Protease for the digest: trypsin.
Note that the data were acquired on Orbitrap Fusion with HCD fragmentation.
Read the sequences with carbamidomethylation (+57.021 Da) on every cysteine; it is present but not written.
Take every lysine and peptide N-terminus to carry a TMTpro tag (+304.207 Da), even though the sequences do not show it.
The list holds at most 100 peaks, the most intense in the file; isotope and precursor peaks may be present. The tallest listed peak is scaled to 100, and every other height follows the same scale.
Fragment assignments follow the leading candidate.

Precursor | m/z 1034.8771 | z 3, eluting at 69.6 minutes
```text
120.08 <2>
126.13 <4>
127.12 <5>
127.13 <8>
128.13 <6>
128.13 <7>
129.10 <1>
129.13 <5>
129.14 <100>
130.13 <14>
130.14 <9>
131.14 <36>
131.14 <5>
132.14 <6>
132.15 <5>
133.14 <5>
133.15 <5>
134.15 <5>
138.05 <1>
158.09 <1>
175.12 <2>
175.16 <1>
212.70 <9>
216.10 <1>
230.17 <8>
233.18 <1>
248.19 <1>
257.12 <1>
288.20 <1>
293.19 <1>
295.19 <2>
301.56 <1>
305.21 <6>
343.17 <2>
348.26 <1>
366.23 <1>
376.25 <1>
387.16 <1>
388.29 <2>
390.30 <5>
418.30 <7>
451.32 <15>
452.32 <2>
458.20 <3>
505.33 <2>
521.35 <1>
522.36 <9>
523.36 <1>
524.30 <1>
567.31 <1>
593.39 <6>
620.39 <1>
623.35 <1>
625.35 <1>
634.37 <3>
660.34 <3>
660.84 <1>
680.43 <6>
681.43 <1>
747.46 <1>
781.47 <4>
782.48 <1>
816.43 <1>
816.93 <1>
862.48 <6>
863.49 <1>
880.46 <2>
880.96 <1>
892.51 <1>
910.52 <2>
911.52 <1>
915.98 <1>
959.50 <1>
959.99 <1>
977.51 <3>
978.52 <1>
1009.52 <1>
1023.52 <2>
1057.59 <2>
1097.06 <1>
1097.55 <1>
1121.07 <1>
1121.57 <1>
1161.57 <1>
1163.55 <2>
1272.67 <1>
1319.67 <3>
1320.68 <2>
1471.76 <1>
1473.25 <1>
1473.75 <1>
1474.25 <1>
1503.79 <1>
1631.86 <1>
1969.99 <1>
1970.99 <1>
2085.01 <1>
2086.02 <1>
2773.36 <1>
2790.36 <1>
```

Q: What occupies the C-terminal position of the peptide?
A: Lysine, written K.

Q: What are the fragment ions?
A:
120.08,immonium F
126.13,tag reporter
127.12,tag reporter
127.13,tag reporter
128.13,tag reporter
128.13,tag reporter
129.13,tag reporter
129.14,tag reporter
130.13,tag reporter
130.14,tag reporter
131.14,tag reporter
131.14,tag reporter
132.14,tag reporter
132.15,tag reporter
133.14,tag reporter
133.15,tag reporter
134.15,tag reporter
216.10,internal SQ
257.12,internal QAG
305.21,tag ion
343.17,internal DRA
387.16,internal DDR
390.30,a1+
418.30,b1+
451.32,y1+
452.32,y1+ 13C
458.20,internal DDRA
505.33,b2+
522.36,y2+
523.36,y2+ 13C
567.31,b7++
593.39,y3+
634.37,b3+
660.34,b9++
660.84,b9++ 13C
680.43,y4+
681.43,y4+ 13C
747.46,b4+
781.47,y5+
782.48,y5+ 13C
816.43,b12++
816.93,b12++ 13C
862.48,b5+
863.49,b5+ 13C
880.46,b14++
880.96,b14++ 13C
892.51,y6-H2O+
910.52,y6+
911.52,y6+ 13C
915.98,b15++
959.50,b16++
959.99,b16++ 13C
977.51,b6+
978.52,b6+ 13C
1023.52,b17++
1057.59,y7+
1097.06,b18++
1097.55,b18++ 13C
1121.07,y19++
1121.57,y19++ 13C
1272.67,y9+
1319.67,b9+
1320.68,b9+ 13C
1471.76,y12+
1503.79,b11+
1631.86,b12+

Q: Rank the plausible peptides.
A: {"LSELDDRADALQAGASQFETSAAK": "99%"}

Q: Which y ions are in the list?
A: y1, y2, y3, y4, y5, y6, y7, y9, y12 and y19.

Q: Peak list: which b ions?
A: b1, b2, b3, b4, b5, b6, b7, b9, b11, b12, b14, b15, b16, b17 and b18.

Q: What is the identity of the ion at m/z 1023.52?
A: The peak at m/z 1023.52 is b17++: the first 17 residues (LSELDDRADALQAGASQ), charge 2+.